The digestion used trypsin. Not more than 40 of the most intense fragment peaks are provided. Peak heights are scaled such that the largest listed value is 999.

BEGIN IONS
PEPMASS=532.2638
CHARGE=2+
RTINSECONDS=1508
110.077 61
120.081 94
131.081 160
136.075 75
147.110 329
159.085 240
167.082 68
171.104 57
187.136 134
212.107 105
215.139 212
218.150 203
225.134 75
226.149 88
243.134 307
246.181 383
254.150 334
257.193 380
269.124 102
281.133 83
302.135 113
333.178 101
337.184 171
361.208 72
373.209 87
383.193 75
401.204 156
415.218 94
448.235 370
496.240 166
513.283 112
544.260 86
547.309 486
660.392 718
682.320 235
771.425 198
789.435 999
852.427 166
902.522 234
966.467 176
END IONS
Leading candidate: PNGLWYDAK (prob. 99%)
Matched intensity: 19%; Cleavages seen: 8 of 8; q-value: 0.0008; Specificity: one end was not made by the enzyme; Residues the ladder does not order: none
Explained peaks:
| m/z | ion |
|---|---|
| 136.075 | imm(Y) |
| 147.110 | y1 |
| 218.150 | y2 |
| 269.124 | b3 |
| 333.178 | y3 |
| 496.240 | y4 |
| 682.320 | y5 |
| 852.427 | y7 |
| 966.467 | y8 |